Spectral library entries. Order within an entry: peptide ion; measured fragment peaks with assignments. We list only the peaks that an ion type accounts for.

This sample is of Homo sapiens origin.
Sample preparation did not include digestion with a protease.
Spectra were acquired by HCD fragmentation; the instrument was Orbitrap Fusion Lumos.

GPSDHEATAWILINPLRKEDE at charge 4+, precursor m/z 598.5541
110.0714; 10 (immonium H) / 127.0867; 9 (a2) / 155.0816; 7 (b2) / 159.0917; 59 (immonium W) / 199.1805; 25 (internal-IL-CO) / 227.1752; 20 (internal-IL) / 258.1238; 7 (internal-AW) / 272.1757; 18 (internal-WI-CO) /
300.1711; 8 (internal-WI) / 443.7350; 13 (y7++) / 500.7566; 24 (y8++) / 526.7253; 9 (b10++) / 557.2986; 46 (y9++) / 613.8407; 100 (y10++) / 623.2445; 7 (b6) / 670.3834; 73 (y11++) /
746.3788; 8 (y19+++) / 763.4228; 24 (y12++) / 777.3155; 10 (b8-H2O) / 795.3252; 16 (b8) / 798.9396; 8 (y13++) / 799.4483; 10 (y13++ 13C) / 848.3562; 16 (b9-H2O) / 866.3639; 57 (b9) /
886.4628; 47 (y7) / 1000.5057; 36 (y8) / 1052.4420; 31 (b10) / 1113.5903; 16 (y9)
Probability: 99%

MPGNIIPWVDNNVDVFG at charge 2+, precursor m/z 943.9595
120.0806; 48 (immonium F) / 223.1075; 43 (y2) / 269.1240; 23 (internal-PGN) / 329.1448; 10 (internal-VDN) / 344.1197; 12 (internal-DNN) / 382.2080; 47 (internal-PGNI) / 400.1645; 16 (b4) / 443.1879; 18 (internal-VDNN) /
485.2533; 21 (a5) / 495.2920; 47 (internal-PGNII) / 496.2219; 12 (b5-NH3) / 498.2343; 21 (internal-PWVD) / 513.2484; 41 (b5) / 598.3378; 32 (a6) / 609.3058; 38 (b6-NH3) / 612.2772; 9 (internal-PWVDN) /
626.3328; 100 (b6) / 909.4650; 20 (b8) / 1008.5331; 27 (b9) / 1123.5608; 14 (b10) / 1237.5991; 8 (b11) / 1565.7495; 9 (b14)
Probability: 99%